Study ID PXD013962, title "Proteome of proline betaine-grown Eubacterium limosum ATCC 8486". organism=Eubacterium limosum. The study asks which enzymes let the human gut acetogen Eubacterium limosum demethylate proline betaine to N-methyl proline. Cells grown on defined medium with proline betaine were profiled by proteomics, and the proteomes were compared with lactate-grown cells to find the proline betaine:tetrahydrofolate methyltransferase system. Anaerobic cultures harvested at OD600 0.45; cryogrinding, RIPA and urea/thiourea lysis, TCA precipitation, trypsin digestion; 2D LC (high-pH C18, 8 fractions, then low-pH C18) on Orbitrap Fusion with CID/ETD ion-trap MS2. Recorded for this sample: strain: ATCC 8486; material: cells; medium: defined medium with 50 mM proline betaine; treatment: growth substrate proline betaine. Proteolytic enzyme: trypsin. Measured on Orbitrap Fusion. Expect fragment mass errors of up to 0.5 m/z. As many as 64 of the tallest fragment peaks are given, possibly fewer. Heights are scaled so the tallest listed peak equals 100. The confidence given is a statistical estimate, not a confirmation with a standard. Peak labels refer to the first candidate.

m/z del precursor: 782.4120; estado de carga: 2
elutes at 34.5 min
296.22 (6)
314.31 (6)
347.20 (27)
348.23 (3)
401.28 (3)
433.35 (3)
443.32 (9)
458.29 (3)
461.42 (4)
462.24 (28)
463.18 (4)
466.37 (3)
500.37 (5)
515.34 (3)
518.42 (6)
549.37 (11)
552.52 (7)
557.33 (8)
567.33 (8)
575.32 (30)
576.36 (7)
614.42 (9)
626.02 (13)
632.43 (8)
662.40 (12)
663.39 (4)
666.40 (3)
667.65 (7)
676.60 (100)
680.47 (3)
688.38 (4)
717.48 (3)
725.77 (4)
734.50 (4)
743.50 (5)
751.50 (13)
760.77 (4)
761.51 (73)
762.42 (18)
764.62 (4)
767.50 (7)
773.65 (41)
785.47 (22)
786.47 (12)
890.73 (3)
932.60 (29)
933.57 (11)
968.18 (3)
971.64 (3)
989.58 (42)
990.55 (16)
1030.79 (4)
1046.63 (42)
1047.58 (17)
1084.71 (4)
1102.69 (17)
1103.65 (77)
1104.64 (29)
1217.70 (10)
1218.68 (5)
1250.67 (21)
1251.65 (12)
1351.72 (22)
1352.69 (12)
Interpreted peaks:
- y3 +GDR, 347.20
- y4 +D, 462.24
- y6 +II, 688.38
- y7 +P, 785.47
- y8 +F, 932.60
- y9 +G, 989.58
- y10 +G, 1046.63
- y11 +G, 1103.65
- y11^2+, 552.52
- y12 +F, 1250.67
- y12^2+, 626.02
- y13 +T, 1351.72
- y13^2+, 676.60
- b3 +IVT, 314.31
- b4 +F, 461.42
- b5 +G, 518.42
- b7 +GG, 632.43
- b11, 1102.69
- b12 +D, 1217.70
- y7-H2O, 767.50
- b3-H2O, 296.22
- b4-H2O, 443.32
- b5-H2O, 500.37
- b7-H2O, 614.42
- b8-H2O, 761.51
- b11-H2O, 1084.71
- a4, 433.35
- a8, 751.50
- y5 or b6, 575.32
- precursor-H2O^2+, 773.65
- y4 M+1, 463.18
- b8-H2O M+1, 762.42
- y7 M+1, 786.47
- y8 M+1, 933.57
- y9 M+1, 990.55
- y10 M+1, 1047.58
- y11 M+1, 1104.64
- b12 M+1, 1218.68
- y12 M+1, 1251.65
- y13 M+1, 1352.69
Hits:
- IVTFGGGFPIIDGDR: 99%
Formula: C72H110N18O21
Calculated monoisotopic mass: 1562.8093 Da
Precursor mass error: +0.1 ppm
Bonds covered: 10 of 14
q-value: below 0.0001
Species: Eubacterium limosum
Observed mass: 1562.809 Da
Residues whose order the peaks leave open: I1-V2, G13-R15